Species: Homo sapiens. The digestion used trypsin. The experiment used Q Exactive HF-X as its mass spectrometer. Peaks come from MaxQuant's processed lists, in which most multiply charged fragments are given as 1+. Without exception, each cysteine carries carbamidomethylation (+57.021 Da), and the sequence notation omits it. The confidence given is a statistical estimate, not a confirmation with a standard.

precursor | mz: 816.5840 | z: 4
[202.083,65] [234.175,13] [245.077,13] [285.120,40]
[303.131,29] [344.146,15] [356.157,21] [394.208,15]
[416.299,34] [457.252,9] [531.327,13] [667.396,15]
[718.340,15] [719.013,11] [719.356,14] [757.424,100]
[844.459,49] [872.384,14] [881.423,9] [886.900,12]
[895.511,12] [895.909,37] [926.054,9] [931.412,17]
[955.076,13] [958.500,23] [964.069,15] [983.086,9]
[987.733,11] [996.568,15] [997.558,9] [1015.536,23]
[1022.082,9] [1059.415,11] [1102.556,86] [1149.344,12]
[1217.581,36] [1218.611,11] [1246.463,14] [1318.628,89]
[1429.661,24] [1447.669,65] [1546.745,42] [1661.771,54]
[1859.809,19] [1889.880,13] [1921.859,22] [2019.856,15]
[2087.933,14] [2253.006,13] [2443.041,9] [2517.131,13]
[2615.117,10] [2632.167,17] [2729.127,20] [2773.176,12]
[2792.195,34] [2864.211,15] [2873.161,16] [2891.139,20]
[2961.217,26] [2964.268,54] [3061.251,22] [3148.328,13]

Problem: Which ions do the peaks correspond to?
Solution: 757.424 (y6) | 1318.628 (y12) | 1102.556 (y10) | 1447.669 (y13) | 202.083 (b2) | 1661.771 (y15) | 2964.268 (y27-H3PO4) | 844.459 (y7) | 1546.745 (y14) | 285.120 (b3-H2O) | 895.909 (y16²⁺) | 1217.581 (y11) | 2792.195 (y25-H3PO4) | 416.299 (y3) | 303.131 (b3) | 2961.217 (y26) | 1429.661 (y13-H2O) | 958.500 (y8) | 356.157 (b4-H2O) | 2632.167 (y24-H3PO4) | 2873.161 (y25-NH3) | 344.146 (internal-VED) | 964.069 (y25³⁺) | 872.384 (y23³⁺) | 2087.933 (y19-H3PO4) | 1889.880 (y17) | 2517.131 (y23-H3PO4) | 531.327 (y4) | 245.077 (internal-ED) | 886.900 (y16-H2O²⁺) | 987.733 (y26³⁺) | 2615.117 (y23) | 2443.041 (y21)

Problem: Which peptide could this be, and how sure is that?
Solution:
1) SNTACDGDKES(+79.97)EVEDVETDSGNSPEDLRK | secure, 98%

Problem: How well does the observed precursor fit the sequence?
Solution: Error in ppm: -0.7 (calculated m/z 816.5846).